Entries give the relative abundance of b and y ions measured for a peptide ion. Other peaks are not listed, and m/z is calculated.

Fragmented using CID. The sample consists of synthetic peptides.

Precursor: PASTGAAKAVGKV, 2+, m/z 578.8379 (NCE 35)
169.097 <2> (b2)
246.181 <3> (y2)
256.129 <5> (b3)
303.203 <9> (y3)
357.177 <4> (b4)
378.206 <1> (b9^2)
402.271 <4> (y4)
414.198 <2> (b5)
427.740 <3> (b10^2)
451.277 <2> (y10^2)
456.251 <2> (b11^2)
473.308 <8> (y5)
485.235 <11> (b6)
494.793 <33> (y11^2)
520.298 <100> (b12^2)
530.311 <14> (y12^2)
556.273 <6> (b7)
601.403 <6> (y6)
672.440 <9> (y7)
684.367 <8> (b8)
743.477 <8> (y8)
755.405 <7> (b9)
800.499 <19> (y9)
854.473 <27> (b10)
901.547 <8> (y10)
911.495 <8> (b11)
988.579 <19> (y11)
1059.616 <3> (y12)

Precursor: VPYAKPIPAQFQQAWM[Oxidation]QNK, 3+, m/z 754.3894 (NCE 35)
261.156 <8> (y2)
360.192 <5> (b3)
385.234 <2> (b7^2)
389.214 <12> (y3)
431.229 <6> (b4)
433.760 <2> (b8^2)
461.216 <6> (y7^2)
469.279 <4> (b9^2)
525.245 <15> (y8^2)
533.308 <28> (b10^2)
536.250 <50> (y4)
559.324 <10> (b5)
598.779 <24> (y9^2)
606.842 <48> (b11^2)
656.377 <9> (b6)
662.809 <13> (y10^2)
670.872 <76> (b12^2)
698.327 <1> (y11^2)
722.329 <100> (y5)
734.901 <78> (b13^2)
746.854 <31> (y12^2)
769.461 <40> (b7)
770.420 <69> (b14^2)
793.366 <73> (y6)
803.396 <1> (y13^2)
851.922 <14> (y14^2)
863.459 <45> (b15^2)
915.970 <9> (y15^2)
921.425 <60> (y7)
937.551 <52> (b9)
951.488 <14> (y16^2)
1001.006 <23> (b17^2)
1033.020 <28> (y17^2)
1049.483 <32> (y8)
1058.028 <62> (b18^2)
1065.609 <27> (b10)
1081.546 <9> (y18^2)
1196.552 <20> (y9)
1212.678 <10> (b11)
1324.610 <1> (y10)
1340.736 <6> (b12)
1395.647 <2> (y11)

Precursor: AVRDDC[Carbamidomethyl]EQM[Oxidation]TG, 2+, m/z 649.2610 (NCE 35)
324.122 <12> (y3)
327.214 <6> (b3)
442.241 <4> (b4)
452.181 <10> (y4)
487.703 <8> (b8^2)
557.268 <13> (b5)
561.221 <79> (b9^2)
564.208 <8> (y9^2)
581.224 <8> (y5)
611.745 <100> (b10^2)
613.742 <2> (y10^2)
717.298 <6> (b6)
741.254 <6> (y6)
846.341 <23> (b7)
971.308 <12> (y8)
974.400 <40> (b8)
1121.435 <21> (b9)
1127.409 <4> (y9)

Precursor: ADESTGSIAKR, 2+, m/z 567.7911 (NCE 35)
175.119 <7> (y1)
187.071 <5> (b2)
287.687 <3> (y5^2)
303.214 <3> (y2)
316.114 <6> (b3)
366.722 <8> (y7^2)
374.251 <13> (y3)
403.146 <6> (b4)
410.238 <17> (y8^2)
474.759 <100> (y9^2)
480.735 <7> (b10^2)
487.335 <7> (y4)
504.194 <4> (b5)
532.273 <41> (y10^2)
561.215 <17> (b6)
574.367 <7> (y5)
631.389 <48> (y6)
648.247 <3> (b7)
732.436 <28> (y7)
761.331 <2> (b8)
819.468 <21> (y8)
832.368 <2> (b9)
948.511 <5> (y9)
960.463 <1> (b10)

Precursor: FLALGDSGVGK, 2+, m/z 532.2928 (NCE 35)
204.134 <4> (y2)
261.160 <37> (b2)
332.197 <36> (b3)
360.224 <2> (y4)
402.217 <4> (y9^2)
445.281 <19> (b4)
447.256 <5> (y5)
502.302 <3> (b5)
562.283 <6> (y6)
617.329 <2> (b6)
619.305 <71> (y7)
732.389 <35> (y8)
803.426 <100> (y9)
860.451 <7> (b9)
916.510 <2> (y10)
917.473 <2> (b10)

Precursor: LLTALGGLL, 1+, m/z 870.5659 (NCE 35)
399.260 <3> (b4)
472.313 <5> (y5)
512.344 <8> (b5)
543.350 <6> (y6)
569.366 <7> (b6)
626.387 <29> (b7)
644.398 <11> (y7)
739.471 <100> (b8)
757.482 <4> (y8)

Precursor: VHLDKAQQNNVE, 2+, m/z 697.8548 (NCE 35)
237.135 <10> (b2)
247.129 <1> (y2)
350.219 <8> (b3)
465.246 <6> (b4)
465.736 <2> (y8^2)
475.215 <3> (y4)
517.773 <3> (b9^2)
574.794 <21> (b10^2)
579.791 <1> (y10^2)
593.341 <7> (b5)
603.273 <6> (y5)
624.328 <100> (b11^2)
648.321 <13> (y11^2)
664.378 <7> (b6)
731.332 <3> (y6)
792.436 <13> (b7)
802.369 <3> (y7)
920.495 <12> (b8)
930.464 <5> (y8)
1034.538 <5> (b9)
1045.491 <11> (y9)
1148.581 <2> (b10)
1158.575 <23> (y10)

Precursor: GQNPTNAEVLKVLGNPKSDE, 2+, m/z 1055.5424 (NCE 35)
397.183 <2> (b4)
478.214 <5> (y4)
498.231 <2> (b5)
575.267 <65> (y5)
576.804 <7> (b11^2)
612.274 <6> (b6)
626.338 <1> (b12^2)
682.880 <2> (b13^2)
683.311 <4> (b7)
689.310 <7> (y6)
711.391 <1> (b14^2)
746.332 <38> (y7)
806.931 <2> (y15^2)
812.353 <5> (b8)
857.455 <1> (y16^2)
859.416 <43> (y8)
880.986 <7> (b17^2)
905.981 <88> (y17^2)
911.422 <11> (b9)
924.502 <16> (b18^2)
958.484 <30> (y9)
963.002 <33> (y18^2)
982.016 <100> (b19^2)
1024.506 <21> (b10)
1027.032 <2> (y19^2)
1086.579 <30> (y10)
1152.601 <6> (b11)
1199.663 <30> (y11)
1251.669 <37> (b12)
1298.731 <24> (y12)
1364.753 <43> (b13)
1421.775 <10> (b14)
1427.774 <20> (y13)
1498.811 <17> (y14)
1535.818 <52> (b15)
1612.854 <6> (y15)
1632.870 <1> (b16)
1713.902 <3> (y16)
1810.954 <9> (y17)
1924.997 <2> (y18)

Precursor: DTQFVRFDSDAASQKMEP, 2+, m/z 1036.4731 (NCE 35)
345.140 <5> (b3)
492.209 <22> (b4)
532.240 <12> (y10^2)
591.277 <23> (b5)
632.307 <1> (y5)
720.823 <7> (b13^2)
741.338 <16> (y13^2)
790.872 <19> (y14^2)
864.406 <28> (y15^2)
894.447 <2> (b7)
928.436 <17> (y16^2)
976.440 <2> (y9)
978.960 <100> (y17^2)
1009.474 <8> (b8)
1063.472 <2> (y10)
1211.533 <3> (b10)
1481.669 <88> (y13)
1580.737 <18> (y14)
1727.806 <7> (y15)

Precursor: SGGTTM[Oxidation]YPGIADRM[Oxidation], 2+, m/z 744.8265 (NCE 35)
322.154 <4> (y2)
437.181 <9> (y3)
469.724 <3> (y8^2)
508.218 <30> (y4)
543.241 <1> (y9^2)
551.213 <4> (b6)
593.765 <4> (y10^2)
621.302 <4> (y5)
644.289 <6> (y11^2)
662.304 <8> (b13^2)
672.800 <5> (y12^2)
678.324 <21> (y6)
701.310 <3> (y13^2)
714.276 <23> (b7)
775.377 <100> (y7)
811.329 <1> (b8)
868.351 <2> (b9)
938.440 <41> (y8)
981.435 <19> (b10)
1052.472 <7> (b11)
1085.475 <11> (y9)
1167.499 <4> (b12)
1186.523 <6> (y10)
1323.600 <1> (b13)

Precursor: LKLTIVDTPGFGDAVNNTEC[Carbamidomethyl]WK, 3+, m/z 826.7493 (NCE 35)
242.186 <1> (b2)
333.192 <6> (y2)
355.270 <1> (b3)
456.318 <5> (b4)
476.203 <8> (y7^2)
491.303 <1> (b9^2)
493.223 <17> (y3)
525.737 <6> (y8^2)
561.256 <3> (y9^2)
569.402 <16> (b5)
593.348 <3> (b11^2)
618.769 <1> (y10^2)
622.265 <17> (y4)
647.280 <6> (y11^2)
668.471 <17> (b6)
679.372 <17> (b13^2)
714.890 <20> (b14^2)
720.814 <3> (y12^2)
723.313 <18> (y5)
749.325 <4> (y13^2)
764.424 <50> (b15^2)
783.497 <17> (b7)
797.851 <70> (y14^2)
837.356 <24> (y6)
848.375 <19> (y15^2)
878.467 <16> (b17^2)
884.545 <25> (b8)
905.889 <16> (y16^2)
928.991 <11> (b18^2)
951.399 <100> (y7)
955.423 <25> (y17^2)
981.598 <2> (b9)
993.513 <14> (b19^2)
1011.965 <4> (y18^2)
1038.619 <5> (b10)
1050.467 <33> (y8)
1062.489 <5> (y19^2)
1073.528 <18> (b20^2)
1119.031 <7> (y20^2)
1121.504 <13> (y9)
1166.568 <22> (b21^2)
1183.078 <3> (y21^2)
1185.688 <8> (b11)
1236.531 <4> (y10)
1242.709 <3> (b12)
1293.553 <9> (y11)
1357.736 <4> (b13)
1428.773 <5> (b14)
1497.643 <1> (y13)
1527.842 <5> (b15)

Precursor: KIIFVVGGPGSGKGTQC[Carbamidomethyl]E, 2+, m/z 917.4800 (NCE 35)
308.091 <3> (y2)
355.270 <6> (b3)
436.150 <2> (y3)
456.289 <2> (b9^2)
462.198 <8> (y9^2)
502.339 <8> (b4)
528.316 <5> (b11^2)
537.197 <3> (y4)
539.235 <3> (y11^2)
556.827 <5> (b12^2)
567.746 <4> (y12^2)
594.219 <10> (y5)
601.407 <23> (b5)
617.280 <3> (y13^2)
649.385 <4> (b14^2)
666.814 <5> (y14^2)
699.909 <13> (b15^2)
700.476 <42> (b6)
722.314 <12> (y6)
740.348 <5> (y15^2)
757.497 <27> (b7)
763.938 <15> (b16^2)
779.335 <35> (y7)
796.891 <8> (y16^2)
814.519 <26> (b8)
843.953 <100> (b17^2)
853.433 <30> (y17^2)
866.367 <9> (y8)
968.593 <6> (b10)
1020.441 <38> (y10)
1055.625 <13> (b11)
1077.463 <33> (y11)
1112.646 <3> (b12)
1134.484 <90> (y12)
1233.553 <48> (y13)
1240.741 <17> (b13)
1297.763 <3> (b14)
1332.621 <19> (y14)
1398.810 <11> (b15)
1479.690 <16> (y15)
1526.869 <5> (b16)
1592.774 <6> (y16)
1705.858 <3> (y17)

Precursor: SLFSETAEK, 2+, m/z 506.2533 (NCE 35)
201.123 <27> (b2)
276.155 <1> (y2)
347.193 <2> (y3)
348.192 <9> (b3)
406.195 <24> (y7^2)
435.224 <3> (b4)
448.240 <4> (y4)
462.737 <1> (y8^2)
564.266 <1> (b5)
577.283 <5> (y5)
664.315 <29> (y6)
665.314 <8> (b6)
811.383 <100> (y7)
865.394 <2> (b8)

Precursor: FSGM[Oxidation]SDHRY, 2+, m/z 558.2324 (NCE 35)
182.081 <2> (y1)
235.108 <4> (b2)
292.129 <4> (b3)
338.182 <11> (y2)
339.154 <4> (y5^2)
412.671 <5> (y6^2)
439.165 <9> (b4)
441.182 <22> (y7^2)
467.695 <33> (b8^2)
475.241 <46> (y3)
484.698 <17> (y8^2)
526.197 <100> (b5)
590.268 <10> (y4)
641.224 <15> (b6)
677.300 <12> (y5)
778.282 <6> (b7)
824.336 <2> (y6)
881.357 <7> (y7)
968.389 <2> (y8)